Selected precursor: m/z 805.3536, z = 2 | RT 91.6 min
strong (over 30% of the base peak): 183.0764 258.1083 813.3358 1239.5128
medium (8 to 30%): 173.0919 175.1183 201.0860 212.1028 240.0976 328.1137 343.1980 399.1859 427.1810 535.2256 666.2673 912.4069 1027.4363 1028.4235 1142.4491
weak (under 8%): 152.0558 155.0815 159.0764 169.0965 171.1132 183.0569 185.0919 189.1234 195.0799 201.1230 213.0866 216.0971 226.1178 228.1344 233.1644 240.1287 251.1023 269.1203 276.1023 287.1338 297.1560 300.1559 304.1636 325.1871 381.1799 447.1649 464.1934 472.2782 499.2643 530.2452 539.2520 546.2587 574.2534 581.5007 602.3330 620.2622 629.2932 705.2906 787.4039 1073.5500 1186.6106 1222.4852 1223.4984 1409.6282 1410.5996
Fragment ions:
175.1183	y1
304.1636	y2
464.1934	y3
535.2256	y4
666.2673	y5
813.3358	y6
912.4069	y7
1027.4363	y8
1142.4491	y9
1239.5128	y10
620.2622	y10 2+
1409.6282	y12
201.0860	b2
258.1083	b3
287.1338	y2-NH3
447.1649	y3-NH3
1222.4852	y10-NH3
183.0764	b2-H2O
240.0976	b3-H2O
173.0919	a2
171.1132	int. GL
185.0919	int. PD-CO
213.0866	int. PD
328.1137	int. PDD
427.1810	int. PDDV
574.2534	int. PDDVF
705.2906	int. PDDVFM
1223.4984	y10-NH3 isotope
Sequence: EAGLPDDVFMAC[Carbamidomethyl]ER
Conf.: almost certain
Modifications: carbamidomethylation on C12
Mass error: +0.9 ppm
Share of listed intensity explained: 74%
Bonds covered: 12 of 13
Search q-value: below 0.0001
Source protein: 2-dehydro-3-deoxyphosphooctonate aldolase (kdsA, Q1LPI7)
Location: 156-169
Observed mass: 1608.693 Da
Stretches of unproven order: E1-A2

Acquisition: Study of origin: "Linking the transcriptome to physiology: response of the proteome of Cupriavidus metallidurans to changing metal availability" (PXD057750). Biological source: Cupriavidus metallidurans CH34. Conditions of this sample: medium: Tris-buffered mineral salt medium with sodium gluconate. The peptides result from digestion with trypsin. Peptides were fragmented with HCD and the spectra were recorded on Orbitrap Exploris 480.